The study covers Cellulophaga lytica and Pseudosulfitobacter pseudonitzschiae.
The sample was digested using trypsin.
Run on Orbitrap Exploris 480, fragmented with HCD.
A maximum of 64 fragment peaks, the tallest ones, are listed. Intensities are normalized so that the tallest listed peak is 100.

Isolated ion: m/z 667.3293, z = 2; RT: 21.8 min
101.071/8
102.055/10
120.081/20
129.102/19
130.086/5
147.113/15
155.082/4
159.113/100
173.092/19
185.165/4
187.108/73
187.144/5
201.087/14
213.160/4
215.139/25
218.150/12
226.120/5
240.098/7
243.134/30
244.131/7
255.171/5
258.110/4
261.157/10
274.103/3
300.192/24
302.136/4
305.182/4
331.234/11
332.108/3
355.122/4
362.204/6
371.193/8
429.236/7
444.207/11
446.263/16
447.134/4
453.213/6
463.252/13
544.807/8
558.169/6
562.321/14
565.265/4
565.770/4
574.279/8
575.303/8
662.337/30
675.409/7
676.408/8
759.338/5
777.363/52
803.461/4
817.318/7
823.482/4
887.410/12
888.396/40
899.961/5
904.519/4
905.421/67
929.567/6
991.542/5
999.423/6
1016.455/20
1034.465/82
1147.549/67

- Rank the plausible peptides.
  SVLEQDSEDLAK
Estimated confidence: 99%

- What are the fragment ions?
  101.071 [imm(Q)], 102.055 [imm(E)], 129.102 [y1-18], 130.086 [y1-17], 147.113 [y1], 159.113 [a2], 185.165 [int(VL-28)], 187.108 [b2], 213.160 [int(VL)], 215.139 [int(LE-28)], 218.150 [y2], 240.098 [int(EQ-18)], 243.134 [int(LE)], 258.110 [int(EQ)], 300.192 [b3], 331.234 [y3], 332.108 [int(DSE)], 371.193 [int(LEQ)], 429.236 [b4], 444.207 [y8-18(2+)], 446.263 [y4], 447.134 [int(DSED)], 453.213 [y8(2+)], 565.770 [y10-17(2+)], 574.279 [y10(2+)], 575.303 [y5], 662.337 [y6], 777.363 [y7], 887.410 [y8-18], 888.396 [b8], 905.421 [y8], 1016.455 [y9-18], 1034.465 [y9], 1147.549 [y10]
Apparently also in the isolation window: AETIDKQEDGSFIVTTNK, charge 3, m/z 666.00; its peaks: 201.087 [b2], 261.157 [y2], 302.136 [b3], 362.204 [y3], 463.252 [y4], 562.321 [y5], 675.409 [y6]